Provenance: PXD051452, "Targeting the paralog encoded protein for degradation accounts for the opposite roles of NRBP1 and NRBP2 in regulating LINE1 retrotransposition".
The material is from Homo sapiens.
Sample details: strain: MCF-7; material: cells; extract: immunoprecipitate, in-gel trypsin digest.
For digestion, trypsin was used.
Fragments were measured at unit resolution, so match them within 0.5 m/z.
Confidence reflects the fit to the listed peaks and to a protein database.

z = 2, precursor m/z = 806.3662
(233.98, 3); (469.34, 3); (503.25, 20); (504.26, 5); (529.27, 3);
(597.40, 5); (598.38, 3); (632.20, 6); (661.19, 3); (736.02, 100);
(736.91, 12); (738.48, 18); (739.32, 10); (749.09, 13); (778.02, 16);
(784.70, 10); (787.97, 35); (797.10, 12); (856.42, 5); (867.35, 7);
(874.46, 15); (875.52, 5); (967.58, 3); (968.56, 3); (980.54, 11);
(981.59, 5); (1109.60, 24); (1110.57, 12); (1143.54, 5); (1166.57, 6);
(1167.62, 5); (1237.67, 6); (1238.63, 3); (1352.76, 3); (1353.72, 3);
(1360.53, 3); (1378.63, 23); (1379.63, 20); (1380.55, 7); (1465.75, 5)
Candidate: (+26)-DGGGRGPDELEGPDSK
Certainty: moderate
Precursor neutral mass: 1610.718 Da
Annotation: 469.34 b5, 503.25 y5, 504.26 y5 13C, 736.02 y15++, 738.48 b8, 739.32 b8 13C, 797.10 p-H2O++, 856.42 y8-H2O, 867.35 b9, 874.46 y8, 875.52 y8 13C, 980.54 b10, 981.59 b10 13C, 1109.60 b11, 1110.57 b11 13C, 1143.54 y11, 1166.57 b12, 1360.53 b14-H2O, 1378.63 b14, 1379.63 b14 13C, 1465.75 b15